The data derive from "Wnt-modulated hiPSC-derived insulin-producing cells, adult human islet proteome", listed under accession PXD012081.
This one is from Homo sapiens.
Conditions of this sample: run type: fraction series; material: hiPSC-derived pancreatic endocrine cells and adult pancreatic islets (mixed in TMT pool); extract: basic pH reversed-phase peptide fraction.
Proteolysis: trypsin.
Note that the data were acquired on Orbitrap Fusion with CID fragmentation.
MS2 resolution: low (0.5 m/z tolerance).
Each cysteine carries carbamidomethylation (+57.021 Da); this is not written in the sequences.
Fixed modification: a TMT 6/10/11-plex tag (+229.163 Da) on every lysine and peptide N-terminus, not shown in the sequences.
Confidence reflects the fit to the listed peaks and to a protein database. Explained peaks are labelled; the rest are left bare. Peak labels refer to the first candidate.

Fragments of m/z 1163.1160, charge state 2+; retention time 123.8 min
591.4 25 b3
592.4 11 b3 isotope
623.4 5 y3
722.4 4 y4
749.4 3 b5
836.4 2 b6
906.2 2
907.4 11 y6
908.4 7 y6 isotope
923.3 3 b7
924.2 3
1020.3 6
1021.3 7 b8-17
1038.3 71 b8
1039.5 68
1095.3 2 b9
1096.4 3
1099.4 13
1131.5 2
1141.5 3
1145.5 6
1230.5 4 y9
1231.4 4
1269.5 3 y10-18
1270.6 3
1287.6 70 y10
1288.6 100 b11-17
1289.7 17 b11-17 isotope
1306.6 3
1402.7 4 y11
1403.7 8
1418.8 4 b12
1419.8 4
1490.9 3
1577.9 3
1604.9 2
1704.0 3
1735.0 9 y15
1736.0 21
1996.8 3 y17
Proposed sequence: VFDGTSSN[Deamidated]GPLLGQVCSK (99%)
Molecular formula: C95[13C]8H167N23[15N]2O33S; Taxon: Homo sapiens; Observed mass: 2324.217 Da; Stretches of unproven order: F2-D3, G4-T5, P10-L12, G13-Q14, C16-K18